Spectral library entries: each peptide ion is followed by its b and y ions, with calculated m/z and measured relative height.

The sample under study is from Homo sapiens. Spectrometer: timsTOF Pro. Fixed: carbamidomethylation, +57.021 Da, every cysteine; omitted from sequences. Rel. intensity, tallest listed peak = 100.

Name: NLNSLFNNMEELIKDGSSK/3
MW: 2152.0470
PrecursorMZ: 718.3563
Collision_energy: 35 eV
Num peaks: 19
228.1343 56 b2
342.1772 48 b3
429.2092 26 b4
488.7691 25 y9^2+
493.2253 43 y5
621.3203 100 y6
675.8321 64 y12^2+
732.8536 42 y13^2+
734.4043 34 y7
806.3878 4 y14^2+
847.4883 36 y8
862.9298 62 y15^2+
906.4459 53 y16^2+
963.4673 47 y17^2+
976.5309 38 y9
1105.5735 26 y10
1177.5306 4 b10
1236.6140 32 y11
1611.7683 4 y14

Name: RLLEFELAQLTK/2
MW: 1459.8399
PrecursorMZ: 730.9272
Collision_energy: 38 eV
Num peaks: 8
361.2445 99 y3
489.3031 93 y4
659.3875 40 b5
673.4243 71 y6
788.4301 59 b6
901.5142 100 b7
1100.6099 73 b9
1213.6940 45 b10

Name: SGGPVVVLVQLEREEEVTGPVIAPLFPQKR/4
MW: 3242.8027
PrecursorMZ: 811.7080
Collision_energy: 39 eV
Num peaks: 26
398.2034 32 b5
443.2689 100 y7^2+
478.7874 70 y8^2+
497.2718 44 b6
528.3253 88 y4
535.3295 45 y9^2+
596.3402 41 b7
633.3901 80 y11^2+
661.9008 80 y12^2+
675.3937 30 y5
709.4243 26 b8
712.4246 28 y13^2+
761.9589 72 y14^2+
788.4777 33 y6
861.4570 49 b16^2+
885.5305 66 y7
910.9913 47 b17^2+
956.5676 46 y8
1038.5522 30 b20^2+
1069.6517 37 y9
1088.0864 45 b21^2+
1168.7201 34 y10
1228.6733 5 b24^2+
1265.7728 44 y11
1324.7422 30 y23^2+
1592.8643 5 b15

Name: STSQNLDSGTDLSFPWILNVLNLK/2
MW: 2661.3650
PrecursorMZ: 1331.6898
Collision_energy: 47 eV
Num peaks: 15
374.2398 100 y3
487.3239 38 y4
518.2205 24 b5
586.3923 40 y5
700.4352 29 y6
746.3315 75 b7
813.5193 43 y7
890.3850 37 b9
926.6033 44 y8
991.4327 18 b10
1209.7354 43 y10
1306.5757 40 b13
1356.8038 58 y11
1443.8358 15 y12
1453.6442 68 b14

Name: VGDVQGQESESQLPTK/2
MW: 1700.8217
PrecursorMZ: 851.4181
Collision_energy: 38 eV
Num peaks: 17
272.1241 50 b3
345.2133 59 y3
371.1925 100 b4
458.2973 75 y4
499.2511 52 b5
556.2726 59 b6
673.3879 50 y6
684.3311 54 b7
802.4305 35 y7
813.3737 68 b8
889.4625 67 y8
900.4058 70 b9
1018.5051 51 y9
1029.4484 50 b10
1203.5852 48 y11
1244.5389 35 b12
1357.6230 52 b13

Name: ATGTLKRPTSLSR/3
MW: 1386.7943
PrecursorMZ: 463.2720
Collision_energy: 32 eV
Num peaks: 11
375.2350 49 y3
444.2453 48 b5
472.7854 66 y8^2+
529.3275 60 y9^2+
563.3148 28 y5
572.3402 7 b6
579.8513 89 y10^2+
608.3621 56 y11^2+
658.8859 100 y12^2+
660.3675 78 y6
1013.5738 48 b10

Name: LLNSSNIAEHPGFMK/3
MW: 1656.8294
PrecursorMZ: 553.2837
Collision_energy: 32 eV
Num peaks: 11
428.2504 10 b4
515.2629 73 y9^2+
579.2960 100 y5
716.3379 46 y13^2+
716.3549 74 y6
772.8799 71 y14^2+
845.3975 29 y7
916.4346 58 y8
1029.5186 21 y9
1143.5615 71 y10
1230.5936 81 y11

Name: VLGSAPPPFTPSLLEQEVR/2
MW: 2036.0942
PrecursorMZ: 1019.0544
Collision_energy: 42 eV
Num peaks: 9
428.2504 100 b5
525.3031 71 b6
531.2885 67 y4
967.5247 57 b10
1070.5841 65 y9
1318.7002 52 y11
1377.7777 45 b14
1415.7529 64 y12
1609.8584 38 y14

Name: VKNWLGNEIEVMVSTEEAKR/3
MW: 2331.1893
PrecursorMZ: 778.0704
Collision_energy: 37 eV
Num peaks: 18
228.1707 77 b2
342.2136 41 b3
592.3090 100 b10^2+
632.3362 85 y5
641.3770 8 b5
641.8431 99 b11^2+
698.3984 61 b6
733.3839 40 y6
820.4159 36 y7
846.4171 96 y15^2+
902.9591 84 y16^2+
919.4843 77 y8
941.4839 45 b8
1050.5248 51 y9
1053.0203 88 y18^2+
1183.6106 55 b10
1278.6359 31 y11
1282.6790 54 b11